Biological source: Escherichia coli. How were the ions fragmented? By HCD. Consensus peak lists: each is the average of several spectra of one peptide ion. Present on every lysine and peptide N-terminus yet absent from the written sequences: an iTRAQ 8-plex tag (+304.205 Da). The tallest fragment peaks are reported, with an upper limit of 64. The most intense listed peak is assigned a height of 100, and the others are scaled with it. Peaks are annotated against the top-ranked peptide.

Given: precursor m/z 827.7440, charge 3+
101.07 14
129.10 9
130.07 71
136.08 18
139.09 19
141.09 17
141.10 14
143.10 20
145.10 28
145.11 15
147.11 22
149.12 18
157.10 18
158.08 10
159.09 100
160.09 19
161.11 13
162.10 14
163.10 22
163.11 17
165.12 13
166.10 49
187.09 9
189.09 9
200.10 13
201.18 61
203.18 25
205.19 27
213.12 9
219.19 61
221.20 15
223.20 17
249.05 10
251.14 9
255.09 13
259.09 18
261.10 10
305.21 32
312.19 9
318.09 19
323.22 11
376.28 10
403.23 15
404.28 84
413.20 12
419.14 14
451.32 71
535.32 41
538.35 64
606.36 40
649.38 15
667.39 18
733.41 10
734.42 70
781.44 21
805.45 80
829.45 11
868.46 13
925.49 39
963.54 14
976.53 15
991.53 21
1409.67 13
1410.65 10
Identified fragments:
m/z 451.32: y1 +K
m/z 538.35: y2 +S
m/z 667.39: y3 +E
m/z 781.44: y4 +N
m/z 868.46: y5 +S
m/z 925.49: y6 +G
m/z 404.28: b1 +V
m/z 535.32: b2 +M
m/z 606.36: b3 +A
m/z 734.42: b4 +Q
m/z 805.45: b5 +A
m/z 1409.67: b10
m/z 649.38: y3-H2O
m/z 376.28: a1
m/z 200.10: int. AQ
m/z 101.07: imm(Q)
m/z 159.09: imm(W)
m/z 305.21: tag ion
m/z 1410.65: b10 iso1
Putative IDs:
* VMAQAW[Oxidation]TADDFGSNESK - high, 99%
PTMs: oxidation on W6
Molecular formula: C93[13C]14H165N27[15N]2O36S
Bonds covered: 12 of 16
Order not shown by the fragments: W6-D10